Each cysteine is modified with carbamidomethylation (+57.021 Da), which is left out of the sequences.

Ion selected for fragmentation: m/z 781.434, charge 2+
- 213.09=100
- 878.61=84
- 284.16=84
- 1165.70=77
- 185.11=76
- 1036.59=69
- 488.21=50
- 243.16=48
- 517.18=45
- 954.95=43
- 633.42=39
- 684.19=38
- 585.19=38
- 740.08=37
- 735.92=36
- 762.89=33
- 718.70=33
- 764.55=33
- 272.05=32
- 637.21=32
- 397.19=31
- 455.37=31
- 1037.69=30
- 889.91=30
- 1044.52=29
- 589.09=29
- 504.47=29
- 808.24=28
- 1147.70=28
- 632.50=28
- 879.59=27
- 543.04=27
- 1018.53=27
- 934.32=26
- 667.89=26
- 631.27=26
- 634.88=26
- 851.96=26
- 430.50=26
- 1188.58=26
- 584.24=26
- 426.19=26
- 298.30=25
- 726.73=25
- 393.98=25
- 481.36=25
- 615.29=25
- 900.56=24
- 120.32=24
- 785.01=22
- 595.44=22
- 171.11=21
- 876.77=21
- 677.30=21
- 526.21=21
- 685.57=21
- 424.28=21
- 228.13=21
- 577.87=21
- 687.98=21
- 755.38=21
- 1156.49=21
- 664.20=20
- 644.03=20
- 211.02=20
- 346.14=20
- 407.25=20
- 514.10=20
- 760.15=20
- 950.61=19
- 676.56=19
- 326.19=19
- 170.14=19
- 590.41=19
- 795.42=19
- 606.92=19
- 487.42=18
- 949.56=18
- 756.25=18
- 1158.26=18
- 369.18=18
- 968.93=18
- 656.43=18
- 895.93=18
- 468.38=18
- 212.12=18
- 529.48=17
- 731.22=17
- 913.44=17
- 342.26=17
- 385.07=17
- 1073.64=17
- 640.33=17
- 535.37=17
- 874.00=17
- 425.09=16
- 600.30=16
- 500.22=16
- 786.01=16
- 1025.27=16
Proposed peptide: VLALESAVFDALSAR 0.99
Calculated mass: 1560.8512 Da; Share of listed intensity explained: 30%; Bond coverage: 7 of 14; Protein match: DNA mismatch repair protein MutS (mutS, A0AAX3WD35); Location: 563-577; Neutral mass: 1560.853 Da; Order not fixed by the main ion series: V1-L2, V8-D10, A11-R15
Fragment matches:
213.09,b2
878.61,y8
284.16,b3
1165.70,y11
185.11,a2
1036.59,y10
517.18,y5
684.19,b7
397.19,b4
1037.69,y10 isotope
879.59,y8 isotope
1018.53,y10-18
615.29,y6-17
595.44,b6-18
526.21,b5
228.13,y2-18
949.56,y9
369.18,a4
500.22,y5-17

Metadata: The sample was obtained from Methylorubrum extorquens PA1. Conditions of this sample: strain: PA1; material: bacterial cells. Cleaved with trypsin. MS2 spectra: HCD, acquired on Orbitrap Fusion. Fragment tolerance: 0.5 m/z.